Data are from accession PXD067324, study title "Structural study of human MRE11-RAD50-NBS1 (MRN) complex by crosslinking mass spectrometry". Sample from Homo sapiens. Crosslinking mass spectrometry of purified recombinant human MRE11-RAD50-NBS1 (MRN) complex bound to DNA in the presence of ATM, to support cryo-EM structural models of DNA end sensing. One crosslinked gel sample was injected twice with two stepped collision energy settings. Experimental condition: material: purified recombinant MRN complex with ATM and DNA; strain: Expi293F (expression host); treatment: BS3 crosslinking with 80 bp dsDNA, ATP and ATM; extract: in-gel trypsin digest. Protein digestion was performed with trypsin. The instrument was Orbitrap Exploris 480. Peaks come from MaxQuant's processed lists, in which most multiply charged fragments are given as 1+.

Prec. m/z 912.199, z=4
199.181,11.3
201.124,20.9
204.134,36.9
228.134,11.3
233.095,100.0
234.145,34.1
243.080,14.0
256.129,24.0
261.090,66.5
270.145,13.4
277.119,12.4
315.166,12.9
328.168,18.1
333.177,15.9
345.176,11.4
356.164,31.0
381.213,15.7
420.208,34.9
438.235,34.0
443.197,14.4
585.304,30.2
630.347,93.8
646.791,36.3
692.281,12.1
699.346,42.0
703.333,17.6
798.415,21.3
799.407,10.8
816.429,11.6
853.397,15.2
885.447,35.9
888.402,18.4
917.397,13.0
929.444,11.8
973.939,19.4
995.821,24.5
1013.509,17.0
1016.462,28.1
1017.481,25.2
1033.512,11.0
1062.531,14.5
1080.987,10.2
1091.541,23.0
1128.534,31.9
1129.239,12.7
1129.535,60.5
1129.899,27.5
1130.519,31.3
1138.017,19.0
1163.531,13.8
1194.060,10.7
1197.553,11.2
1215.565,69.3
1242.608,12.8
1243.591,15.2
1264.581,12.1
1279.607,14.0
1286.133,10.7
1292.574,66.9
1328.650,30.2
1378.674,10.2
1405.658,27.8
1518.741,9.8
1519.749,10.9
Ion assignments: 204.134 (y2 +GK) | 333.177 (y3 +E) | 420.208 (y4 +S) | 630.347 (y6 +PL) | 816.429 (y7 +W) | 917.397 (y15 2+) | 973.939 (y16 2+ +I) | 1194.060 (y20 2+) | 1243.591 (y21 2+ +V) | 995.821 (y26 3+) | 1033.512 (y27 3+ +L) | 1062.531 (y28 3+ +S) | 1091.541 (y29 3+ +S) | 1129.239 (y30 3+ +I) | 261.090 (b2 +EM) | 315.166 (y3-H2O) | 798.415 (y7-H2O) | 243.080 (b2-H2O) | 356.164 (b3-H2O) | 443.197 (b4-H2O) | 799.407 (b8-H2O) | 233.095 (a2) | 345.176 (int. SSLG)
Proposed peptide: EMISSLGVSK[Carbamidomethyl]AVLNNVIFC[Carbamidomethyl]HQEDSNWPLSEGK - 0.35